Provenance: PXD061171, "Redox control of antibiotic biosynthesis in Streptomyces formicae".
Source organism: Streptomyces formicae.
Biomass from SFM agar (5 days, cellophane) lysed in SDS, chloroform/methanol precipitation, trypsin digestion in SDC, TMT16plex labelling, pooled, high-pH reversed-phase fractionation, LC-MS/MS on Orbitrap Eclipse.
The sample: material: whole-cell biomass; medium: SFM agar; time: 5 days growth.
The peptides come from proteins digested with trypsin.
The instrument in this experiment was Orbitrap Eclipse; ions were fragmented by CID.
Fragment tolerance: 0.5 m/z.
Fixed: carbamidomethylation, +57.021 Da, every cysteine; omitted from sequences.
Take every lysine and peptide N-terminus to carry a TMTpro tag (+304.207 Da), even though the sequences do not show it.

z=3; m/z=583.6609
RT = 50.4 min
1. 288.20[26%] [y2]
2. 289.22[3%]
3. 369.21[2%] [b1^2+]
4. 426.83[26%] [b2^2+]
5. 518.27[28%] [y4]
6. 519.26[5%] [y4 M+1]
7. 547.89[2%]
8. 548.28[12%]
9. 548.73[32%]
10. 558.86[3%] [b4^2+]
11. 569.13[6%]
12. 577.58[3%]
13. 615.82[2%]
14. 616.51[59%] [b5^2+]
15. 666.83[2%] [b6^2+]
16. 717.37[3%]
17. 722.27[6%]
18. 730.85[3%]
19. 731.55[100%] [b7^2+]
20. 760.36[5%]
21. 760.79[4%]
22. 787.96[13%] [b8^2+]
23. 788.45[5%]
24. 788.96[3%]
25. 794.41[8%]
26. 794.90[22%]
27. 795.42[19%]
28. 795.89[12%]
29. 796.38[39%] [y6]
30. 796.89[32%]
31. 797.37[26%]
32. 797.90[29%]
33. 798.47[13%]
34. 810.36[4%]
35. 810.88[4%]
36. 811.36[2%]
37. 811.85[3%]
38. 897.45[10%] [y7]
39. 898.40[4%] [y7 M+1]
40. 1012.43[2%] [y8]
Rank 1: KDTYDTELR 99%
Molecular formula: C64[13C]14H127N15[15N]4O25 | Share of listed intensity explained: 55% | Bonds covered: 8 of 8 | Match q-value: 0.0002 | Protein's organism: Streptomyces formicae